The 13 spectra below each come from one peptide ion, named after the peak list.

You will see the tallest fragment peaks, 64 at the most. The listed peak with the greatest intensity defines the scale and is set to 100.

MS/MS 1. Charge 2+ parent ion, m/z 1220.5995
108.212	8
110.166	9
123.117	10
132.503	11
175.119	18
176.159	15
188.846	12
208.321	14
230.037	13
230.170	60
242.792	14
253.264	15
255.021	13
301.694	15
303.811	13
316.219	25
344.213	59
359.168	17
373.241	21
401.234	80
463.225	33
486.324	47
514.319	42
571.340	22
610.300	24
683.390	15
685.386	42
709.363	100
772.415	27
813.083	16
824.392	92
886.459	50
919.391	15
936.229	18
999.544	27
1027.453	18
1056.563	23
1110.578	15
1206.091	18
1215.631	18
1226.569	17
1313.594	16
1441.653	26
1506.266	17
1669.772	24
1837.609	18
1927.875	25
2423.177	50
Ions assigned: {"y1": 175.12, "tag ion": 230.17, "a1": 316.22, "b1": 344.21, "y3-NH3": 359.17, "a2": 373.24, "b2": 401.23, "y4": 463.23, "a3": 486.32, "b3": 514.32, "b4": 571.34, "y5": 610.30, "b5": 685.39, "y6": 709.36, "b6": 772.42, "y7": 824.39, "b8": 886.46, "b9": 999.54, "b10": 1056.56, "b11-NH3": 1110.58, "y11": 1226.57, "y12": 1313.59, "y14": 1441.65}
Match: (tmt)-NGIGNSGGIGASSISDDVFSNSR, probability 0.99
Modifications: a TMT 6/10/11-plex tag on the N-terminus
Precursor error: +0.6 ppm
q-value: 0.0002
Organism: Canis lupus
Measured neutral mass: 2439.184 Da
Order taken from the database: S13-D16, S20-S22

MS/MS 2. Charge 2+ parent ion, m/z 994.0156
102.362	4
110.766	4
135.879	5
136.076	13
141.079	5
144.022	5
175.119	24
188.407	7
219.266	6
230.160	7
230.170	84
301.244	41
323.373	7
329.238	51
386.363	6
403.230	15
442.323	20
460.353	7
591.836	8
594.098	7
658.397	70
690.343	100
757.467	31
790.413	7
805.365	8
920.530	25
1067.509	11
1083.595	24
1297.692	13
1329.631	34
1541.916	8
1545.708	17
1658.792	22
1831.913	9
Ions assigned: {"imm(Y)": 136.08, "y1": 175.12, "tag ion": 230.17, "a1": 301.24, "b1": 329.24, "y3": 403.23, "b2": 442.32, "b4": 658.40, "y6": 690.34, "b5": 757.47, "y7": 805.37, "b6": 920.53, "y9": 1067.51, "b7": 1083.60, "b9": 1297.69, "y11": 1329.63, "y13": 1545.71, "y14": 1658.79}
Match: (tmt)-VITDVYYVDGTEVER, probability 0.99
Modifications: a TMT 6/10/11-plex tag on the N-terminus
Precursor error: +0.9 ppm
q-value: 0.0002
Organism: Canis lupus
Measured neutral mass: 1986.017 Da
Order taken from the database: T3-D4, G10-E12, V13-E14

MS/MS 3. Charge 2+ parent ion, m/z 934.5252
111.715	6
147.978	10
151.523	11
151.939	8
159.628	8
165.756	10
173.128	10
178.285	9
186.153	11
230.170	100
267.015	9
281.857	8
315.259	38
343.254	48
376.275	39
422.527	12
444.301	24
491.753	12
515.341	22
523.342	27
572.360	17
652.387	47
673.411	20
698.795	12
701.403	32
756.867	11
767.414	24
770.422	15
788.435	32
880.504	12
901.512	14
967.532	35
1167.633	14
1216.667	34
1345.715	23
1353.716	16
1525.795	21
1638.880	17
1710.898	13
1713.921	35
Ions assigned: {"tag ion": 230.17, "a1": 315.26, "b1": 343.25, "y1": 376.28, "b2": 444.30, "b3": 515.34, "y2": 523.34, "b4": 572.36, "y3": 652.39, "a5": 673.41, "b5": 701.40, "y4": 767.41, "b6-H2O": 770.42, "b6": 788.44, "y5": 880.50, "b7": 901.51, "y6": 967.53, "y8": 1167.63, "b10": 1216.67, "b11": 1345.72, "y10": 1353.72, "y12": 1525.80}
Match: (tmt)-LTAGESISLDEFK(tmt), probability 0.99
Modifications: a TMT 6/10/11-plex tag on the N-terminus and a TMT 6/10/11-plex tag on K13
Precursor error: +0.8 ppm
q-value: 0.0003
Organism: Canis lupus
Measured neutral mass: 1867.036 Da
Order taken from the database: none

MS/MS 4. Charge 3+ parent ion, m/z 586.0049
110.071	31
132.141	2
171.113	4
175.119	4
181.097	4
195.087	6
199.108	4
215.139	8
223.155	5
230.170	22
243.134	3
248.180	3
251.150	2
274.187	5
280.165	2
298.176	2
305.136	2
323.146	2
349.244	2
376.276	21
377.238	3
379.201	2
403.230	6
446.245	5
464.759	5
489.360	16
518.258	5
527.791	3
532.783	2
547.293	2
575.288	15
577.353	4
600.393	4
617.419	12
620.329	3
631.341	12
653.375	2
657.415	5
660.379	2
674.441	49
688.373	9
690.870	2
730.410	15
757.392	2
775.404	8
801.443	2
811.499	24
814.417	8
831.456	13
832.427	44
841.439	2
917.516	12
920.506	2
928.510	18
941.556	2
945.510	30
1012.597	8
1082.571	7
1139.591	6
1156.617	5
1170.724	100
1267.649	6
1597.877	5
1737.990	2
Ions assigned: {"imm(H)": 110.07, "int GL": 171.11, "int HG": 195.09, "int EL-CO": 215.14, "int LH-CO": 223.16, "tag ion": 230.17, "int EL": 243.13, "int LH": 251.15, "int HGQ": 323.15, "y1": 376.28, "b2": 446.25, "y2": 489.36, "b8-H2O++": 532.78, "a3": 547.29, "b3": 575.29, "y3-NH3": 600.39, "y3": 617.42, "y4-NH3": 657.42, "a4": 660.38, "y4": 674.44, "b4": 688.37, "b11++": 690.87, "b5-H2O": 757.39, "b5": 775.40, "y5": 811.50, "b6-H2O": 814.42, "b6": 832.43, "a7": 917.52, "b7": 945.51, "b8": 1082.57, "b9": 1139.59, "b10": 1267.65}
Match: (tmt)-SEELSGLHGQLK(tmt), probability 0.99
Modifications: a TMT 6/10/11-plex tag on the N-terminus and a TMT 6/10/11-plex tag on K12
Precursor error: -0.2 ppm
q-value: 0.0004
Organism: Canis lupus
Measured neutral mass: 1754.993 Da
Order taken from the database: S1-E2

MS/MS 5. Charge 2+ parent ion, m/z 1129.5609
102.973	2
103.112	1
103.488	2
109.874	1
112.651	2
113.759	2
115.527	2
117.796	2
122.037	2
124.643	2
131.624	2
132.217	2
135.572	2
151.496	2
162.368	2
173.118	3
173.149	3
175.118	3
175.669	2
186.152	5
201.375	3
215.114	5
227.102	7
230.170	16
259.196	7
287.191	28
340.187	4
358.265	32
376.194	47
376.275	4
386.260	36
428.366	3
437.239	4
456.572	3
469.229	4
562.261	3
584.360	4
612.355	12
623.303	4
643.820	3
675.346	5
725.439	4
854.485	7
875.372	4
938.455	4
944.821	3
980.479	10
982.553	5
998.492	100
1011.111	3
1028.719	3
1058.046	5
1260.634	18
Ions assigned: {"y1": 175.12, "y2-NH3": 215.11, "int PE": 227.10, "tag ion": 230.17, "a1": 259.20, "b1": 287.19, "int PEL": 340.19, "a2": 358.27, "y4": 376.19, "b2": 386.26, "int PPEL": 437.24, "int PELE": 469.23, "y6": 562.26, "a4": 584.36, "b4": 612.36, "int PPELAD": 623.30, "y7": 675.35, "b5": 725.44, "b6": 854.49, "y10-H2O": 980.48, "y10": 998.49, "b9": 1260.63}
Match: (tmt)-GVPELEQYDPPELADGSGR, probability 0.99
Modifications: a TMT 6/10/11-plex tag on the N-terminus
Precursor error: +0.3 ppm
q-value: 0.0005
Organism: Canis lupus
Measured neutral mass: 2257.107 Da
Order taken from the database: P3-E4, Q7-D9, P10-E12, A14-D15, G16-G18

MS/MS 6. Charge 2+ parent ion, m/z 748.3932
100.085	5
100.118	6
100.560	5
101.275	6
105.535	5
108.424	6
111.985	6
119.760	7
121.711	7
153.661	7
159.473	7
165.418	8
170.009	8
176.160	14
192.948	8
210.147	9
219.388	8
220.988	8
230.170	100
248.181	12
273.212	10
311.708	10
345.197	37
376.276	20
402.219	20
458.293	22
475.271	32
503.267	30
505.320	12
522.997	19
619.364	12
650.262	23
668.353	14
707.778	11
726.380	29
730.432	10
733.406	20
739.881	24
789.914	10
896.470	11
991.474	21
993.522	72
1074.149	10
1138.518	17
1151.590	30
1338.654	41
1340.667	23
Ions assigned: {"tag ion": 230.17, "b1": 345.20, "y1": 376.28, "b2": 402.22, "a3": 475.27, "b3": 503.27, "y2": 505.32, "y3": 619.36, "y4": 733.41, "parent-NH3++": 739.88, "y5": 896.47, "b7": 991.47, "y6": 993.52, "y8": 1151.59}
Match: (tmt)-DGTPYNNEK(tmt), probability 0.99
Modifications: a TMT 6/10/11-plex tag on the N-terminus and a TMT 6/10/11-plex tag on K9
Precursor error: -0.1 ppm
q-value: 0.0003
Organism: Canis lupus
Measured neutral mass: 1494.772 Da
Order taken from the database: none

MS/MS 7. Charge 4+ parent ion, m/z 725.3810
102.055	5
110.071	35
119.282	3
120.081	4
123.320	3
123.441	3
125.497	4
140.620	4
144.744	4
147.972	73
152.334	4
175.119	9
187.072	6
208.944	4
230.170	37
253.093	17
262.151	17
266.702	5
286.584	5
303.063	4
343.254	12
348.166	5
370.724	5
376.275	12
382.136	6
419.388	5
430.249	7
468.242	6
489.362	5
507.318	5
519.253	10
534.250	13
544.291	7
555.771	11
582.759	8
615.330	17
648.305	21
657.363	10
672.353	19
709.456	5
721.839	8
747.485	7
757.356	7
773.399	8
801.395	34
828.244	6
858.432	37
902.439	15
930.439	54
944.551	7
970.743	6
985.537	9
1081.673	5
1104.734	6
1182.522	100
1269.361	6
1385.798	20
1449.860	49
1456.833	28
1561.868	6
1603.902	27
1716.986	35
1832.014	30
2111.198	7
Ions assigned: {"imm(E)": 102.06, "imm(H)": 110.07, "imm(F)": 120.08, "y1": 175.12, "int EG": 187.07, "tag ion": 230.17, "int HD": 253.09, "y2": 262.15, "int EHD": 382.14, "b2": 430.25, "int PLEQ": 468.24, "y4": 519.25, "b9++": 534.25, "b4": 544.29, "b10-H2O++": 582.76, "b5": 615.33, "b6": 672.35, "b12++": 721.84, "b13++": 757.36, "a7": 773.40, "b7": 801.40, "y7": 858.43, "a8": 902.44, "b8": 930.44, "b10": 1182.52, "y10": 1385.80, "y11": 1456.83, "y12": 1603.90, "y13": 1716.99, "y14": 1832.01}
Match: (tmt)-AEGGAGEEHDLFAGLK(tmt)PLEQESR, probability 0.99
Modifications: a TMT 6/10/11-plex tag on the N-terminus and a TMT 6/10/11-plex tag on K16
Precursor error: +0.8 ppm
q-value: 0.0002
Organism: Canis lupus
Measured neutral mass: 2897.495 Da
Order taken from the database: A1-E2, G14-K16, P17-E19, Q20-E21

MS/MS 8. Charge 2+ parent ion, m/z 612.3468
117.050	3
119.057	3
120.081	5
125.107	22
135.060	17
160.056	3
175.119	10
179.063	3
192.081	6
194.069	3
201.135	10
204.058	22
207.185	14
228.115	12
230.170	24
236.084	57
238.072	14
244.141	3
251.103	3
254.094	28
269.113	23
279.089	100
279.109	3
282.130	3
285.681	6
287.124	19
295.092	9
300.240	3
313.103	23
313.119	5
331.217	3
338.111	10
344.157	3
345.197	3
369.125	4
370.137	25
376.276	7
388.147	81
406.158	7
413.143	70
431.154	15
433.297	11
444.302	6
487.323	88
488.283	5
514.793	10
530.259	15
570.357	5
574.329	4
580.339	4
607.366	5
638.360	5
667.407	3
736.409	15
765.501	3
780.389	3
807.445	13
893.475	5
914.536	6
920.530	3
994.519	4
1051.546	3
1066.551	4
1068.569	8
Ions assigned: {"y1": 175.12, "tag ion": 230.17, "b1": 331.22, "b2": 444.30, "y4": 488.28, "b3": 607.37, "b4": 736.41, "y6": 780.39, "b5": 807.45, "y7": 893.48, "b6": 920.53}
Match: (tmt)-TLYEALER, probability 0.90
Modifications: a TMT 6/10/11-plex tag on the N-terminus
Precursor error: +2.5 ppm
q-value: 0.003
Organism: Canis lupus
Measured neutral mass: 1222.679 Da
Order taken from the database: none

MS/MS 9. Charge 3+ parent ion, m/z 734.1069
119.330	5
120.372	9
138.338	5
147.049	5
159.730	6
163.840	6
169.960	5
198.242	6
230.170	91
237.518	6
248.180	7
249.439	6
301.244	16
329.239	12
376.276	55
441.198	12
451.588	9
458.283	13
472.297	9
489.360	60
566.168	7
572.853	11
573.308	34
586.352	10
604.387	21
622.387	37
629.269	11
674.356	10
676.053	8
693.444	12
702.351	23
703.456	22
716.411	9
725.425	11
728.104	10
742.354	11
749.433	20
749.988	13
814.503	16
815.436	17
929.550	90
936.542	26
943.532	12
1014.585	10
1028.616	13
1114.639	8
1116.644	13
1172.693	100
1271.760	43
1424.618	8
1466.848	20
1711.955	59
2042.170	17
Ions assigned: {"tag ion": 230.17, "a1": 301.24, "b1": 329.24, "y1": 376.28, "int PEVD": 441.20, "b2": 458.28, "y2": 489.36, "b3": 573.31, "y3": 604.39, "a4": 674.36, "y8++": 693.44, "b4": 702.35, "y4": 703.46, "parent-H2O+++": 728.10, "b9++": 749.43, "y9++": 749.99, "y10++": 814.50, "b5": 815.44, "y6": 929.55, "y12++": 936.54, "y7": 1028.62, "b6": 1172.69, "b7": 1271.76, "b11": 1711.96}
Match: (tmt)-VEDEIK(tmt)VPEVDIK(tmt), probability 0.99
Modifications: a TMT 6/10/11-plex tag on the N-terminus, a TMT 6/10/11-plex tag on K6 and a TMT 6/10/11-plex tag on K13
Precursor error: +0.8 ppm
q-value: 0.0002
Measured neutral mass: 2199.299 Da
Order taken from the database: P8-E9

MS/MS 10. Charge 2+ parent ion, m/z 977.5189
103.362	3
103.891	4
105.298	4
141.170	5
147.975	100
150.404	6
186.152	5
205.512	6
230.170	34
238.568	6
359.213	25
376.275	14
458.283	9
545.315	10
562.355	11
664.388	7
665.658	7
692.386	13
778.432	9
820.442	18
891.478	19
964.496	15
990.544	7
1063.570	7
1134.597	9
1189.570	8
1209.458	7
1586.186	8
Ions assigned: {"tag ion": 230.17, "b1": 359.21, "y1": 376.28, "b2": 458.28, "b3": 545.32, "y2": 562.36, "a4": 664.39, "b4": 692.39, "y4": 778.43, "b5": 820.44, "b6": 891.48, "y6": 964.50, "b7": 990.54, "y7": 1063.57, "y8": 1134.60}
Match: (tmt)-EVSFQAVGESEWK(tmt), probability 0.99
Modifications: a TMT 6/10/11-plex tag on the N-terminus and a TMT 6/10/11-plex tag on K13
Precursor error: -0.9 ppm
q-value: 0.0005
Measured neutral mass: 1953.023 Da
Order taken from the database: G8-E9, S10-E11

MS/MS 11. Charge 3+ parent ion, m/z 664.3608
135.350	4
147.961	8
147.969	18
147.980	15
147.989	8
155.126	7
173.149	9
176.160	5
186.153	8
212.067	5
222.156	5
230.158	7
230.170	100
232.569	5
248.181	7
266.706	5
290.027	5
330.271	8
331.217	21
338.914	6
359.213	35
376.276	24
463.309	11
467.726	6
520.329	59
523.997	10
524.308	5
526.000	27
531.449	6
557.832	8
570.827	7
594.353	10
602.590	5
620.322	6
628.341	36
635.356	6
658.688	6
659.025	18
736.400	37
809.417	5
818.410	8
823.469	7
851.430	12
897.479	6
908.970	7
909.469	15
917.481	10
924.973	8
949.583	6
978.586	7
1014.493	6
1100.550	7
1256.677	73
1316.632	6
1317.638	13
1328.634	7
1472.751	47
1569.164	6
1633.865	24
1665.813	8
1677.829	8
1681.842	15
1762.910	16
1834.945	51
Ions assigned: {"tag ion": 230.17, "a1": 331.22, "b1": 359.21, "y1": 376.28, "y2": 463.31, "y3": 520.33, "b5++": 570.83, "b3": 620.32, "b6++": 628.34, "y4": 635.36, "parent-NH3+++": 658.69, "y5": 736.40, "y6": 851.43, "y7": 1014.49}
Match: (tmt)-EFNK(tmt)YDTDGSK(tmt), probability 0.99
Modifications: a TMT 6/10/11-plex tag on the N-terminus, a TMT 6/10/11-plex tag on K4 and a TMT 6/10/11-plex tag on K11
Precursor error: -0.5 ppm
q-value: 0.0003
Measured neutral mass: 1990.061 Da
Order taken from the database: F2-N3

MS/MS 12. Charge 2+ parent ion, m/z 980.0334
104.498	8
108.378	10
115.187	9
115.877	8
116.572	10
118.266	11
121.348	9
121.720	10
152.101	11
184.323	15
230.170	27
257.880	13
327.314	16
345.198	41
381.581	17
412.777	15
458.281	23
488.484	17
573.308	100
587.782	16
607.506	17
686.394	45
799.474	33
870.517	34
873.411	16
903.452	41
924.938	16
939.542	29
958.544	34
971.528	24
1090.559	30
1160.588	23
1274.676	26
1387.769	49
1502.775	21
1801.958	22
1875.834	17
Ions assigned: {"tag ion": 230.17, "b1": 345.20, "b2": 458.28, "b3": 573.31, "b4": 686.39, "b5": 799.47, "b6": 870.52, "y9": 903.45, "b7-H2O": 939.54, "parent-NH3++": 971.53, "y12": 1160.59}
Match: (tmt)-DLDLLASVPSPSSSVSR, probability 0.90
Modifications: a TMT 6/10/11-plex tag on the N-terminus
Precursor error: -0.0 ppm
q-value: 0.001
Organism: Canis lupus
Measured neutral mass: 1958.052 Da
Order taken from the database: S7-V8, P9-R17

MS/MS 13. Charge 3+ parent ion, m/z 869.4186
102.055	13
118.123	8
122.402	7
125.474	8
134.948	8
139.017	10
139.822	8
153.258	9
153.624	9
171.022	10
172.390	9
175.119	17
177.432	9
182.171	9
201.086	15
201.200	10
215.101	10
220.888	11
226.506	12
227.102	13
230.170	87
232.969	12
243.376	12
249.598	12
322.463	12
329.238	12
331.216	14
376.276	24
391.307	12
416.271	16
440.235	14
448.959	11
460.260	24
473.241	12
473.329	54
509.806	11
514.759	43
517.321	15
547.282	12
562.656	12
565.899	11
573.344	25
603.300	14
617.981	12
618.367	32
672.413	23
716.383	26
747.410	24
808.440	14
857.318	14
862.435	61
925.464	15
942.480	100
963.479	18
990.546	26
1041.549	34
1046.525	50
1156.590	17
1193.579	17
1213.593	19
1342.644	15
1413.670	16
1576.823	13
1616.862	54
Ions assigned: {"imm(E)": 102.06, "y1": 175.12, "int EA": 201.09, "int DV": 215.10, "int PE": 227.10, "tag ion": 230.17, "b1": 329.24, "b2": 416.27, "y3": 440.24, "b3": 517.32, "y4": 603.30, "b4": 618.37, "y5": 716.38, "b5": 747.41, "b6": 862.44, "y7-NH3": 925.46, "y7": 942.48, "b7": 963.48, "y8": 1041.55, "b8-H2O": 1046.53, "b9": 1193.58, "y10": 1213.59, "y11": 1342.64, "y12": 1413.67}
Match: (tmt)-VSTTEDTTEAEGDVPELYHQR, probability 0.99
Modifications: a TMT 6/10/11-plex tag on the N-terminus
Precursor error: -0.3 ppm
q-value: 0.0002
Organism: Canis lupus
Measured neutral mass: 2605.234 Da
Order taken from the database: T8-E9, G12-D13, P15-E16, H19-Q20

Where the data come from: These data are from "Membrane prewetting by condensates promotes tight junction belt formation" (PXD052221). The sample was obtained from Canis lupus familiaris. The digestion used trypsin. Instrument for these spectra: Orbitrap Fusion Lumos.